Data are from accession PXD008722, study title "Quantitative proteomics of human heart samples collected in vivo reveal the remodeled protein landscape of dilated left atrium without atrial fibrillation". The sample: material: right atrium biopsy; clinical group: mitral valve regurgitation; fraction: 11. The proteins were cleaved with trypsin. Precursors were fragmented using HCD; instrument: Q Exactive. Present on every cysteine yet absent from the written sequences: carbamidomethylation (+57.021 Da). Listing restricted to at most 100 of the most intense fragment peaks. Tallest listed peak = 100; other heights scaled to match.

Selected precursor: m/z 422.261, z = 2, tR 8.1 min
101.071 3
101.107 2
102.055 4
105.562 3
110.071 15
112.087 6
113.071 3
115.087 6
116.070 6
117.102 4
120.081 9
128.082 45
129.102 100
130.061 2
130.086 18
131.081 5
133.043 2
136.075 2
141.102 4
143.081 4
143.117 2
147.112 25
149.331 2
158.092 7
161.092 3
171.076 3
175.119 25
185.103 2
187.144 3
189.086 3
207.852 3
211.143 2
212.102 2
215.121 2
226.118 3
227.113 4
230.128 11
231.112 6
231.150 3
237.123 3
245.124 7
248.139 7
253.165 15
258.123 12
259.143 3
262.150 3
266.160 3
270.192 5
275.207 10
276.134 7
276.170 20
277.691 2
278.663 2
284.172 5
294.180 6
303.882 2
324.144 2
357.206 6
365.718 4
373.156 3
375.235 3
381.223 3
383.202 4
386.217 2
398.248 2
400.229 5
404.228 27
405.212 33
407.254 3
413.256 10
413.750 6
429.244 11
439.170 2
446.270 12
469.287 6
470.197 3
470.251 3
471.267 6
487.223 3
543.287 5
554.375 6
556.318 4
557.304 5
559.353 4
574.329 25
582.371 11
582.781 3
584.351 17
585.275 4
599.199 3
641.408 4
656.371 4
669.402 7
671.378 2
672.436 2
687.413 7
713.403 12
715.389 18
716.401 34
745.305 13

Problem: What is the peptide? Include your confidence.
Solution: LRQALSR
Confidence: strong, 95%
Alternative assignments: IRQALSR - very weak, 5%

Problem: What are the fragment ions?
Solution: 175.119 y1 +R | 262.150 y2 +S | 375.235 y3 +L | 446.270 y4 +A | 574.329 y5 +Q | 365.718 y6++ +R | 270.192 b2 +LR | 398.248 b3 +Q | 469.287 b4 +A | 582.371 b5 +L | 669.402 b6 +S | 158.092 y1-NH3 | 245.124 y2-NH3 | 429.244 y4-NH3 | 556.318 y5-H2O | 557.304 y5-NH3 | 278.663 y5-H2O++ | 713.403 y6-NH3 | 357.206 y6-NH3++ | 253.165 b2-NH3 | 381.223 b3-NH3 | 554.375 a5 | 641.408 a6 | 413.256 prec-H2O++ | 413.750 prec-NH3++ | 101.071 immonium Q | 112.087 immonium R-NH3